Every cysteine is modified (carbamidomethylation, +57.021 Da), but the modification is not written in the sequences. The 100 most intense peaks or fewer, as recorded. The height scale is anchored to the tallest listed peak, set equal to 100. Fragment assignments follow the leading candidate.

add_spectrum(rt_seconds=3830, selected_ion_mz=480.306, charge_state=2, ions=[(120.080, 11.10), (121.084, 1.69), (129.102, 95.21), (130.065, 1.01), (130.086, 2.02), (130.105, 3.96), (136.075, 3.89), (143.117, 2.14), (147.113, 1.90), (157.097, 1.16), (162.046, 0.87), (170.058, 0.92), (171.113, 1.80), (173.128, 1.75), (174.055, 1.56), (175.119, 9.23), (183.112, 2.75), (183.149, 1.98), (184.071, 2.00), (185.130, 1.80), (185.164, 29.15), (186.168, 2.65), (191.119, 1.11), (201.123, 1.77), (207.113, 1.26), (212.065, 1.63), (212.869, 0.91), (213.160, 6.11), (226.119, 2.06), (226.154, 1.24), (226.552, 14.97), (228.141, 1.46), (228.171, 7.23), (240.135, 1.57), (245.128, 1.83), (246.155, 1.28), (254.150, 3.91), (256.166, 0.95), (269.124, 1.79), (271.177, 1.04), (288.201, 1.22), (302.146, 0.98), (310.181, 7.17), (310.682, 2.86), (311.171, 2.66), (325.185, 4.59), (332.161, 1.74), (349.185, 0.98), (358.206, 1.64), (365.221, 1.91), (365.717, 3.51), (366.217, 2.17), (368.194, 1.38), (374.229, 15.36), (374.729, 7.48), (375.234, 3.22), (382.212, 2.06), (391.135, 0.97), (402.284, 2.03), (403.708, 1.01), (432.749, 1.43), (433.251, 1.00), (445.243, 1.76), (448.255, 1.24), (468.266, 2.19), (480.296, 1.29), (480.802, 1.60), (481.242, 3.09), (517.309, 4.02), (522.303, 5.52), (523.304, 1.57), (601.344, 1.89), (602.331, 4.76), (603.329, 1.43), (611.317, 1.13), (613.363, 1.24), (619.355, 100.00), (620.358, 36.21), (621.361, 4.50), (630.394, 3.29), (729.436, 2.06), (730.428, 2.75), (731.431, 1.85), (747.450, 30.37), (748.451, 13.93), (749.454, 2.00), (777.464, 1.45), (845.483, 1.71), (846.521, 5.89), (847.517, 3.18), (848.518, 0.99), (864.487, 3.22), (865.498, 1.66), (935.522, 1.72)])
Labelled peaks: y1 = 175.119; y2 = 288.201; y4 = 522.303; y5 = 619.355; y5^2 = 310.181; y6 = 747.450; y6^2 = 374.229; y7 = 846.521; b2 = 213.160; y2-NH3 = 271.177; y3-NH3 = 358.206; y5-H2O = 601.344; y5-NH3 = 602.331; y6-H2O = 729.436; y6-NH3 = 730.428; y6-H2O^2 = 365.221; y6-NH3^2 = 365.717; a2 = 185.164; internal SI-CO = 173.128; internal SI-H2O = 183.112; internal SI = 201.123; internal KP = 226.154; internal VK = 228.171; internal PF = 245.128; internal PFS = 332.161; internal PFSI = 445.243; F immonium = 120.080; F immonium M+1 = 121.084; a2 M+1 = 186.168; y5^2 M+1 = 310.682; y6-NH3^2 M+1 = 366.217; y6^2 M+1 = 374.729; y6^2 M+2 = 375.234; y4 M+1 = 523.304; y5-NH3 M+1 = 603.329; y5 M+1 = 620.358; y5 M+2 = 621.361; y6-NH3 M+1 = 731.431; y6 M+1 = 748.451; y6 M+2 = 749.454; y7 M+1 = 847.517; y7 M+2 = 848.518
Top candidate: IVKPFSIR - 0.99
Molecular formula: C46H78N12O10
Protein: Response regulator with CheY-like receiver domain and winged-helix DNA-binding domain (Ferpe_0080, H9U9P9)
Organism: Fervidobacterium pennivorans

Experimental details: This one is from Fervidobacterium pennivorans DSM 9078. The sample: strain: DSM 9078; genome: CP003260. The proteins were cleaved with trypsin. Instrument | Orbitrap Exploris 480.